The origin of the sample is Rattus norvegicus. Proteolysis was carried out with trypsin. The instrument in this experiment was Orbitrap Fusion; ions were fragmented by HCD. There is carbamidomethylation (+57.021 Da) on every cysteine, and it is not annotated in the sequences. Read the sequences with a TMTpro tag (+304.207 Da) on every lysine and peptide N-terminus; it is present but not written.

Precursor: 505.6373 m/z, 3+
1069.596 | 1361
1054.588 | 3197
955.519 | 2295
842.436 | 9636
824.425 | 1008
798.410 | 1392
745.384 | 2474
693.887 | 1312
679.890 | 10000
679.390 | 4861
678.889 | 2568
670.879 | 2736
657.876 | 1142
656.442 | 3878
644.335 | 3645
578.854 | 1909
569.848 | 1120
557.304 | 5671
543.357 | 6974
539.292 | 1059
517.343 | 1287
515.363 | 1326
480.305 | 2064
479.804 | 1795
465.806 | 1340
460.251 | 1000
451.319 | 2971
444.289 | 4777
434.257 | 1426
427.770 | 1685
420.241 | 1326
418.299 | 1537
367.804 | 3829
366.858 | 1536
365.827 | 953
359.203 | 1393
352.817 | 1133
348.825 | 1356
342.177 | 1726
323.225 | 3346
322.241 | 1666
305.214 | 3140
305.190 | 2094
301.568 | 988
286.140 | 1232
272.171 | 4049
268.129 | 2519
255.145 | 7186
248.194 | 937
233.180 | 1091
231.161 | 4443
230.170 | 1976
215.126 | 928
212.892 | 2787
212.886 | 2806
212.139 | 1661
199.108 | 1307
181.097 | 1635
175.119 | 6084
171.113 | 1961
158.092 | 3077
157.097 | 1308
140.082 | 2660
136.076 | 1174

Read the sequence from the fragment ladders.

The neutral mass of the precursor (m/z 505.6373, 3+) is 1513.890 Da.

y series, reading in from the C-terminus, initial value water plus a proton (19.018):
y1 175.119: +156.101 = R
y2 272.171: +97.052 = P
y3 359.203: +87.032 = S
y4 460.251: +101.048 = T
y5 557.304: +97.053 = P
y6 644.335: +87.031 = S
y7 745.384: +101.049 = T
y8 842.436: +97.052 = P
y9 955.519: +113.083 = L/I
y10 1054.588: +99.069 = V
The last y ion falls 460.31 short of MH+, which corresponds to R with the terminal +304.21

We match the spectrum to RVLPTSPTSPR, calculated mass 1513.890 Da. The ladders do not distinguish L from I.

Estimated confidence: almost certain, 99%
Peak identities: y1 = 175.119, y2 = 272.171, y3 = 359.203, y4 = 460.251, y5 = 557.304, y6 = 644.335, y7 = 745.384, y8 = 842.436, y9 = 955.519, y10 = 1054.588, b1++ = 231.161, b6++ = 479.804, b8++ = 578.854, y1-NH3 = 158.092, y2-NH3 = 255.145, y3-NH3 = 342.177, y5-H2O = 539.292, y8-H2O = 824.425, b2-NH3 = 543.357, b3-NH3 = 656.442, b5-NH3++ = 427.770, b8-H2O++ = 569.848, int PT-CO = 171.113, int PT-H2O = 181.097, int PT = 199.108, int PTS-H2O = 268.129, int PTS = 286.140, tag ion = 305.214, b6++ M+1 = 480.305